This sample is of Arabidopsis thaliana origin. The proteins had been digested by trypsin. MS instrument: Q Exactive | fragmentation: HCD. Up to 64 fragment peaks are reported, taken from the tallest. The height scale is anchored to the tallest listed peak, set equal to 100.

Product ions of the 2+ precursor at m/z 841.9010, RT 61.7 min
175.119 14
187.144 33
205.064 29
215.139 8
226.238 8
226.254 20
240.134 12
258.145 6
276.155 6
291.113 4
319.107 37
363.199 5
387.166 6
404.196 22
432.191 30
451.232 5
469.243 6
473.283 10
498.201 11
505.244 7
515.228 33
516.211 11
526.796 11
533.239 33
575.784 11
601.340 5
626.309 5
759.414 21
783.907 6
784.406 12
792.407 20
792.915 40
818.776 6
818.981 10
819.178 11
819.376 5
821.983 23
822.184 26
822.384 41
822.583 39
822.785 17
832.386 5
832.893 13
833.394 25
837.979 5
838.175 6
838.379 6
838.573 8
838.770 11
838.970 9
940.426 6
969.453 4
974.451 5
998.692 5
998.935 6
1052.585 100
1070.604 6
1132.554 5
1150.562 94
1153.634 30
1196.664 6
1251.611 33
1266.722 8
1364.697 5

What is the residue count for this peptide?
15 amino acid residues.

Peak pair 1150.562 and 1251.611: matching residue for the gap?
The match is threonine (T): gap 101.049, residue mass 101.048.

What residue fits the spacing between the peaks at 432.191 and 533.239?
Difference 101.048, in line with threonine (T) (residue mass 101.048).

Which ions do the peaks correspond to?
- 175.12: y1
- 473.28: y4
- 601.34: y5
- 759.41: y7
- 940.43: y8
- 1150.56: y10
- 575.78: y10^2
- 1251.61: y11
- 626.31: y11^2
- 1364.70: y12
- 205.06: b2
- 319.11: b3
- 432.19: b4
- 533.24: b5
- 1052.59: y10-H3PO4
- 1132.55: y10-H2O
- 526.80: y10-H3PO4^2
- 1153.63: y11-H3PO4
- 1266.72: y12-H3PO4
- 469.24: b5-CH4SO
- 515.23: b5-H2O
- 516.21: b5-NH3
- 291.11: a3
- 404.20: a4
- 505.24: a5
- 792.92: p-H3PO4^2
- 832.89: p-H2O^2
- 833.39: p-NH3^2
- 187.14: internal IT-CO
- 215.14: internal IT

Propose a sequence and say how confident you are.
M(+15.99)GNITPLT(+79.97)GTQGQIR [98%]

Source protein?
Peroxidase 32 (PER32, Q9LHB9), residues 313 to 327 (not unique: other genes encoding it, 2).